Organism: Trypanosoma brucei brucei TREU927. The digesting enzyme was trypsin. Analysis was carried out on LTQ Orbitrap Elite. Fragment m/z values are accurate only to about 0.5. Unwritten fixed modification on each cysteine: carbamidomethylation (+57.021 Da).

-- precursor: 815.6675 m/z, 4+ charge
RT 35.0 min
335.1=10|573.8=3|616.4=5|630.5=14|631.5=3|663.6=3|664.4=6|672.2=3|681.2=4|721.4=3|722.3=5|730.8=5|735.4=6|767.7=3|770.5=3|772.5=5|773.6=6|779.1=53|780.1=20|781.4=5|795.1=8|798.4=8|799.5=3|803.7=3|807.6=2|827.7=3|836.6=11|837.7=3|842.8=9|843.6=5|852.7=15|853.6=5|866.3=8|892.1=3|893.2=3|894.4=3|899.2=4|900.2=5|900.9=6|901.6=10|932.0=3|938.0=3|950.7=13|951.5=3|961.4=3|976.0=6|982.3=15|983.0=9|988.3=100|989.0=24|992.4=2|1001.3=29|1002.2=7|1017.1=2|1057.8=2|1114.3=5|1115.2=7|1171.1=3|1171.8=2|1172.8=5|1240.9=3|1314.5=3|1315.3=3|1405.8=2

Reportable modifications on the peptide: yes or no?
None.

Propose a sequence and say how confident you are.
LGKPAVVDHDNITVEDPNRVGLNAATLDCR
Est. probability: 99%

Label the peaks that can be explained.
y2	335.1
b12++	630.5
y5	664.4
y6	735.4
y14++	779.1
b15++	795.1
y15++	836.6
b24+++	842.8
b16++	852.7
y17++	950.7
y27+++	988.3
y18++	1001.3
y19++	1057.8
b27++	1405.8

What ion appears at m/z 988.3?
Assignment for m/z 988.3: y27+++, i.e. the last 27 residues (PAVVDHDNITVEDPNRVGLNAATLDCR), charge 3+.

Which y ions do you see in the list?
y2, y5, y6, y14, y15, y17, y18, y19 and y27.

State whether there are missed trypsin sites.
1 found, after R19.